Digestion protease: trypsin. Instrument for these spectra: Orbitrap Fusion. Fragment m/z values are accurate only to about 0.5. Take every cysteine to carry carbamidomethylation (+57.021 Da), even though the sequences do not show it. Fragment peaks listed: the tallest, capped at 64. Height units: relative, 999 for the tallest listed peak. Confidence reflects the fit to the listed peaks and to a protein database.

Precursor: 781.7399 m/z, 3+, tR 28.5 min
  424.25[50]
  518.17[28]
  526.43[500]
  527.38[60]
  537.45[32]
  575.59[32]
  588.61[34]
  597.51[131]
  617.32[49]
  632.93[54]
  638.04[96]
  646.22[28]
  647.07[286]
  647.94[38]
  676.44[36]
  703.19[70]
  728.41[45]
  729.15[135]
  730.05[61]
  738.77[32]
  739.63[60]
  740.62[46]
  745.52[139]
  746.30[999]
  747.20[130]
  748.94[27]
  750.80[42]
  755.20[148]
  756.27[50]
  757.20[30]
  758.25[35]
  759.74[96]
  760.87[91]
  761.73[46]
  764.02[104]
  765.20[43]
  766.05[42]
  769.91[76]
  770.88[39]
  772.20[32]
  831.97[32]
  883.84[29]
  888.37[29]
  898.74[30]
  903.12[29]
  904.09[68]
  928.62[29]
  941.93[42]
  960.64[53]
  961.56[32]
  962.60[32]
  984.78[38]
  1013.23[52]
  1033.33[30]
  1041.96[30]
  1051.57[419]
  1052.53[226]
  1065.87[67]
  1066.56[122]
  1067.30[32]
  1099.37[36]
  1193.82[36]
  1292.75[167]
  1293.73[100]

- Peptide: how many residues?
  Length: 21 residues.

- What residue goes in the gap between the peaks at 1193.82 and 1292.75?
  The spacing of 98.93 matches valine (V), whose residue mass is 99.07.

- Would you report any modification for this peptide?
  Nope.

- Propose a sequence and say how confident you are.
  VLYATKPYEQVPGSAMALYNK
ID confidence: confident

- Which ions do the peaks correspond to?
  424.25 is y_3, 526.43 is y_10^2, 537.45 is y_4, 597.51 is b_10^2, 638.04 is b_11-H2O^2, 647.07 is b_11^2, 676.44 is b_6, 739.63 is y_6, 745.52 is a_7, 898.74 is y_16^2, 904.09 is b_17^2, 960.64 is b_18^2, 984.78 is y_18^2, 1051.57 is y_10, 1052.53 is y_10 13C, 1099.37 is b_20^2, 1193.82 is b_10, 1292.75 is b_11, 1293.73 is b_11 13C